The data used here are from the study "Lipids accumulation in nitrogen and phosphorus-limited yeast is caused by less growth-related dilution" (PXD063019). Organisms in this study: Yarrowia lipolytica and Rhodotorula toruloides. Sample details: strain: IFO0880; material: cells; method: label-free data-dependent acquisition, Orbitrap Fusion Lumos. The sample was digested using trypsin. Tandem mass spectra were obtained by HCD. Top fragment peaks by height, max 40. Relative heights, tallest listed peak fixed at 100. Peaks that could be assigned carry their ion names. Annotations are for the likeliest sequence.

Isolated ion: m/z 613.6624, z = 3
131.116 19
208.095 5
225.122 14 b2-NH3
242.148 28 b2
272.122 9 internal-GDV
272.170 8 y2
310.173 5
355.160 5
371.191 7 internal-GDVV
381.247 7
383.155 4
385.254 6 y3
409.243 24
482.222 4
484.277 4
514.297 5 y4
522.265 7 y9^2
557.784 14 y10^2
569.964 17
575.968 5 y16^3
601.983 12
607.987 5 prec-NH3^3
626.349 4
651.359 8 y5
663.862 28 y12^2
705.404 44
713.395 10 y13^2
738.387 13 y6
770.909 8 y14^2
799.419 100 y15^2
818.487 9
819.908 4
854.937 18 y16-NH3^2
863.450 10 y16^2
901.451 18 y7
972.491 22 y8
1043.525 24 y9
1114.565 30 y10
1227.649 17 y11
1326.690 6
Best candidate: LQGDVVLAAAYSHELPR
Estimated confidence: 99%
Calculated mass: 1837.9686 Da; Precursor error: -1.8 ppm; Share of listed intensity explained: 70%; Residues the ladder does not order: P16-R17